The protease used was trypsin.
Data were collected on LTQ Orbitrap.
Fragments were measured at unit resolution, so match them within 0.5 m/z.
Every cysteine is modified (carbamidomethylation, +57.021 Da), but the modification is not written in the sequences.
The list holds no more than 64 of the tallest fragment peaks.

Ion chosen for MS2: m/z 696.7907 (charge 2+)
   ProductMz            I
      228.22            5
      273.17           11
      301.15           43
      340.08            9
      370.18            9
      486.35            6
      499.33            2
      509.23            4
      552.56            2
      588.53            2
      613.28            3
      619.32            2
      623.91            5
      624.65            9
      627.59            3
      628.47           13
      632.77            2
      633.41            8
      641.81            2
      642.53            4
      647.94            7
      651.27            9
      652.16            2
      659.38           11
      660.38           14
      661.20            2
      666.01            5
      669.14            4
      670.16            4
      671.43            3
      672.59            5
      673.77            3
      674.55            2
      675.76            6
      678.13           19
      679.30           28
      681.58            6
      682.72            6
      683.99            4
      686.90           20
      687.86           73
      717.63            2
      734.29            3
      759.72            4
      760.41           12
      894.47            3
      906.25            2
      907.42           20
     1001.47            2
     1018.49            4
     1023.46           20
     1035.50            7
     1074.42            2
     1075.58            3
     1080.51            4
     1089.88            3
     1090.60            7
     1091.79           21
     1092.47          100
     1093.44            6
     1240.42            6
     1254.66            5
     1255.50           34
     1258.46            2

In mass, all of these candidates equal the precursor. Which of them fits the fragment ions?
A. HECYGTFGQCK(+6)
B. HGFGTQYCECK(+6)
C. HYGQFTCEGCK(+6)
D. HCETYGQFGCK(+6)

C - HYGQFTCEGCK(+6). Match counts for b and y ions: 4 for A, 4 for B, 17 for C and 6 for D.

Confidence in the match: 99%
Assignments:
273.17,a2+
301.15,b2+
340.08,b3-H2O+
370.18,y3+
486.35,b4+
499.33,y4+
628.47,y10++
633.41,b5+
659.38,y5+
687.86,p-H2O++
734.29,b6+
760.41,y6+
894.47,b7+
907.42,y7+
1018.49,y8-NH3+
1023.46,b8+
1035.50,y8+
1074.42,y9-H2O+
1080.51,b9+
1092.47,y9+
1093.44,y9+ 13C
1240.42,b10+
1255.50,y10+